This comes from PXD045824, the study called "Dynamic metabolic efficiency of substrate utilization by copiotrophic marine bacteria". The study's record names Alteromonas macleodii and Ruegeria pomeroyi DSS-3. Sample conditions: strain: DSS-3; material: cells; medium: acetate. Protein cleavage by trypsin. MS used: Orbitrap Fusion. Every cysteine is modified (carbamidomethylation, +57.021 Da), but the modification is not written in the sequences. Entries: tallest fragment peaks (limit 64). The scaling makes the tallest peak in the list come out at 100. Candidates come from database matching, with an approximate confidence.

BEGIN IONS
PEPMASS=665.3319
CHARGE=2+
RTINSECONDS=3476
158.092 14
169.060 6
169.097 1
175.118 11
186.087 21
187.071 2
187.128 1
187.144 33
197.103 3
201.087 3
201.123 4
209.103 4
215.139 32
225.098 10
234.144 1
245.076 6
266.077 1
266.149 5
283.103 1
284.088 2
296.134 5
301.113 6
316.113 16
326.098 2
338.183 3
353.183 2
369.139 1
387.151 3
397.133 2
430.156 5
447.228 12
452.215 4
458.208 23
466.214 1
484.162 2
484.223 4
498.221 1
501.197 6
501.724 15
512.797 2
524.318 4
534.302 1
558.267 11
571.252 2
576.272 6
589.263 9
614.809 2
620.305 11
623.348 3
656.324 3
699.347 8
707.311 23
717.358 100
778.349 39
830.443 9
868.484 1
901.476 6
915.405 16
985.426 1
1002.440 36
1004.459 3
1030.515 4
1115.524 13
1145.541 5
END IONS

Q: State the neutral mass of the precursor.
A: Neutral mass: 1328.649 Da; formula: (m/z − 1.00728) × 2.

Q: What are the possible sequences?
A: TLISHAMESGQR (99%)

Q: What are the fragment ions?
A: 175.118: y1+ | 447.228: y4+ | 576.272: y5+ | 707.311: y6+ | 778.349: y7+ | 915.405: y8+ | 458.208: y8++ | 1002.440: y9+ | 501.724: y9++ | 1115.524: y10+ | 558.267: y10++ | 614.809: y11++ | 215.139: b2+ | 623.348: b6+ | 158.092: y1-NH3+ | 534.302: b5-H2O+ | 187.144: a2+ | 656.324: precursor-H2O++ | 197.103: internal SH-CO | 201.123: internal IS | 209.103: internal HA | 225.098: internal SH | 296.134: internal SHA | 338.183: internal ISH
Apparently also in the isolation window: NADEALPPASMSK [z=2] - 186.087: b2+ | 234.144: y2+ | 301.113: b3+ | 430.156: b4+ | 452.215: y4+ | 620.305: y6+ | 717.358: y7+ | 830.443: y8+ | 901.476: y9+ | 1030.515: y10+ | 1145.541: y11+